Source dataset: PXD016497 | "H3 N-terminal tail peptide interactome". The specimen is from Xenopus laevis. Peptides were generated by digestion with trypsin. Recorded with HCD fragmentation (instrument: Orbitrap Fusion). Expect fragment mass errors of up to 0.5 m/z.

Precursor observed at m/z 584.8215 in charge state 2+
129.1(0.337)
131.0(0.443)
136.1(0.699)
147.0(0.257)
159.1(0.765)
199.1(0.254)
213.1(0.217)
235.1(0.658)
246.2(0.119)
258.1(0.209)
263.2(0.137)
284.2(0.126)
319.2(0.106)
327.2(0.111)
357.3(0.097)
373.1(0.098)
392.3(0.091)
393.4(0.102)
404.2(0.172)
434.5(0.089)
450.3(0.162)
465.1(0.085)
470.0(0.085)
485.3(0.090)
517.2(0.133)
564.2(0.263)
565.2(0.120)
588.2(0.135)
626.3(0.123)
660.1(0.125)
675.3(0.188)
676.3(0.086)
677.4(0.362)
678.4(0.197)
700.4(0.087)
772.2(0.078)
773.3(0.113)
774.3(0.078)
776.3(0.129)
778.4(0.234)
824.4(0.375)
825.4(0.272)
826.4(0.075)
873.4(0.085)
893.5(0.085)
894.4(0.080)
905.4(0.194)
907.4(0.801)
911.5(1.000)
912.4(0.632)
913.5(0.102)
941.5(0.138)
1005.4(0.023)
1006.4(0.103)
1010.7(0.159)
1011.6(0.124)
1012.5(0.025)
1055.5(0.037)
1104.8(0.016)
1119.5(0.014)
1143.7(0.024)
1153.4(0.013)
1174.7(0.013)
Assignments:
129.1 → y1-H2O
131.0 → a2
147.0 → y1
159.1 → b2
246.2 → y2
258.1 → b3
327.2 → b4-H2O
393.4 → y3
450.3 → y4
564.2 → y5
565.2 → y5 M+1
677.4 → y6
678.4 → y6 M+1
776.3 → b8
824.4 → y7
893.5 → y8-H2O
905.4 → b9-H2O
911.5 → y8
912.4 → y8 M+1
1005.4 → b10-NH3
1010.7 → y9
1011.6 → y9 M+1
Shortlist:
1) SAVSFINGFVK [firm]
Modified residues: none | Molecular formula: C55H85N13O15 | Mass error: -0.3 ppm | Bonds covered: 9 of 10 | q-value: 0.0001 | Neutral mass: 1167.628 Da